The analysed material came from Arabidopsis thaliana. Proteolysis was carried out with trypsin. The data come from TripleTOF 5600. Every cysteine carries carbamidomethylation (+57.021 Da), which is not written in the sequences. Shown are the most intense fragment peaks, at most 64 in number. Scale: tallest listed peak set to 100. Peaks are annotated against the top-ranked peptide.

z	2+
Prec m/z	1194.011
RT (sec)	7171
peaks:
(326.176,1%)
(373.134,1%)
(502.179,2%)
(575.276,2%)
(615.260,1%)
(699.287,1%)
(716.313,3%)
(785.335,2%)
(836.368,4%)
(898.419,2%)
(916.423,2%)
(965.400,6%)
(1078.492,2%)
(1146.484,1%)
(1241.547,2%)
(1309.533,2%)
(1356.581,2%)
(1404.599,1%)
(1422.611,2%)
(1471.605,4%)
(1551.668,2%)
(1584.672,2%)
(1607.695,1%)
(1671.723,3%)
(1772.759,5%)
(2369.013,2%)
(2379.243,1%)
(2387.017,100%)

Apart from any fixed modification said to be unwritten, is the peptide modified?
Yes - oxidation on M15.

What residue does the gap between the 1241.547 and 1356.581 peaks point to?
The interval measures 115.034 and matches aspartate (D), residue mass 115.027.

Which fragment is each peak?
575.276 -> y5, 836.368 -> y7, 965.400 -> y8, 1078.492 -> y9, 1241.547 -> y10, 1356.581 -> y11, 1471.605 -> y12, 1584.672 -> y13, 1671.723 -> y14, 1772.759 -> y15, 373.134 -> b3, 502.179 -> b4, 615.260 -> b5, 716.313 -> b6, 916.423 -> b8, 1146.484 -> b10, 1309.533 -> b11, 1422.611 -> b12, 1551.668 -> b13, 699.287 -> b6-NH3, 785.335 -> b7-H2O, 898.419 -> b8-H2O, 1404.599 -> b12-H2O, 2387.017 -> parent

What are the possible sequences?
NEEELTSLDDYIENM[Oxidation]GENQK
Confidence: 0.99
Alternative assignments: -

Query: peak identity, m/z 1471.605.
Identity of m/z 1471.605: y12 - the last 12 residues (DDYIENMGENQK), charge 1+.

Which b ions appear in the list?
b3, b4, b5, b6, b8, b10, b11, b12 and b13.